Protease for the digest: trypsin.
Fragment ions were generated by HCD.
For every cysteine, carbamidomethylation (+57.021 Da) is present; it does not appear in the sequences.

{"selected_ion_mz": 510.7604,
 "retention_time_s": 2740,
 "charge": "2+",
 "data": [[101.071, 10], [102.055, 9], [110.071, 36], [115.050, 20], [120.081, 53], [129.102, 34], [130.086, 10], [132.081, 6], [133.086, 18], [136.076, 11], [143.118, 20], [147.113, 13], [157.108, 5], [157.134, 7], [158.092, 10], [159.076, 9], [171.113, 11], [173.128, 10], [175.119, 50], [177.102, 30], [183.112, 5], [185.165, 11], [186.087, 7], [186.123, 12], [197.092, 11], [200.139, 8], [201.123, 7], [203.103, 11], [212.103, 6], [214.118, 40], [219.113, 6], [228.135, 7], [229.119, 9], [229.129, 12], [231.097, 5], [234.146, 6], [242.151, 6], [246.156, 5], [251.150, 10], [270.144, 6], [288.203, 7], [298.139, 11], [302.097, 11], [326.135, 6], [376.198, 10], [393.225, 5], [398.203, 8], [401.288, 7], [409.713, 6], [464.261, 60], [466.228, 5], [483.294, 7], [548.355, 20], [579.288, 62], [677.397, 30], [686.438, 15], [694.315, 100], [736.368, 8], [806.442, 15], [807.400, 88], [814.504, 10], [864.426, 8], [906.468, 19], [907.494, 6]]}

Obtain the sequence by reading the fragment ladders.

For the precursor at m/z 510.7604 in charge state 2+, the neutral mass is 1019.506 Da.

The y series is read from the C-terminus and starts from water plus a proton (19.018):
y1 175.119: +156.101 = R
y2 246.156: +71.037 = A
y3 393.225: +147.069 = F
y4 464.261: +71.036 = A
y5 579.288: +115.027 = D
y6 694.315: +115.027 = D
y7 807.400: +113.085 = L/I
y8 906.468: +99.068 = V
Last y ion to MH+: 114.05 = tentatively N, or G + G

For the b series, read from the N-terminus and start from a proton (1.007):
b? 115.050: +114.043 = tentatively N, or G + G
b? 214.118: +99.068 = V

Putting the steps together: [114.043]VLDDAFAR. This is not a full sequence. Read L as L or I.

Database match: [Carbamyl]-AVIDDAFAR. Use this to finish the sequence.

114.043 = [Carbamyl]-A (calculated 114.043)
Calculated mass 1019.504 Da; observed 1019.506 Da.

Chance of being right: 99%
Identified fragments:
  115.050 b1
  120.081 imm. F
  157.108 y1-18
  158.092 y1-17
  175.119 y1
  186.123 a2
  201.123 int(ID-28)
  214.118 b2
  219.113 int(AF)
  229.119 int(ID)
  229.129 y2-17
  246.156 y2
  302.097 int(DDA)
  376.198 y3-17
  393.225 y3
  464.261 y4
  579.288 y5
  694.315 y6
  807.400 y7
  906.468 y8